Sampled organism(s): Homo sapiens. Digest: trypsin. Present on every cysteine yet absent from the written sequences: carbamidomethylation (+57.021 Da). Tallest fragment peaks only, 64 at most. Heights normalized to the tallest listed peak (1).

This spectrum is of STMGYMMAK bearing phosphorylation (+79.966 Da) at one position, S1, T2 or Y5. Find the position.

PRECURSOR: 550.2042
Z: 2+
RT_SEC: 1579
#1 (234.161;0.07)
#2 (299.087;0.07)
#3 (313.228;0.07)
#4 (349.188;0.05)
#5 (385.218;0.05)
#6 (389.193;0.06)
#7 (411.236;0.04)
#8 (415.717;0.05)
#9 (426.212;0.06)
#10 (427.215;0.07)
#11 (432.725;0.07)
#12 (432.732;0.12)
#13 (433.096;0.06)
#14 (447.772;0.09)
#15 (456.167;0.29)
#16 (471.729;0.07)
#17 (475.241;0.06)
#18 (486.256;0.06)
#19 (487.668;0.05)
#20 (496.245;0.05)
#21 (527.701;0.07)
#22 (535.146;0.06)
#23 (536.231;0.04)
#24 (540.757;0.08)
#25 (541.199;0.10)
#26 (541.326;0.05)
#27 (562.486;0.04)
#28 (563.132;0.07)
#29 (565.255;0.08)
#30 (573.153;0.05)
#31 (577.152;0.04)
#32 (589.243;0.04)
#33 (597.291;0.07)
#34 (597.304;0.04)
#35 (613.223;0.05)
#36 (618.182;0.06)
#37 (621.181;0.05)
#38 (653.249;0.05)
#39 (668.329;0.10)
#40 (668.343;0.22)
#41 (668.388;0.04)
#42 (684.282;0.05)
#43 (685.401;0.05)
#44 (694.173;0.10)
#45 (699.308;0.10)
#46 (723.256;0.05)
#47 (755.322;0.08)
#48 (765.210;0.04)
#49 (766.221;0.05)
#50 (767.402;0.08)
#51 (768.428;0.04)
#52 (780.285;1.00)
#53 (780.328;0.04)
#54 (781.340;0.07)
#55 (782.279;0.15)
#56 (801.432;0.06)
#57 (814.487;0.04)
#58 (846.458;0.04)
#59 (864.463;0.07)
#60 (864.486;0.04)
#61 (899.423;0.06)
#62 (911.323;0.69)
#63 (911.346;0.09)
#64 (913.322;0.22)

Modification site Y5, peptide STMGY[Phospho]MMAK. The ions y7++ at 456.167, y6 at 780.285 and y7 at 911.323 fit Y5 and not T2. The assignment to Y5 agrees with y7++ at 456.167, y6 at 780.285 and y7 at 911.323, while the assignment to S1 does not.

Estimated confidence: 0.95
Fragment annotation:
349.188,y3
723.256,y5
780.285,y6
911.323,y7
456.167,y7++
541.199,p-H2O++
577.152,int. Y[Phospho]MMA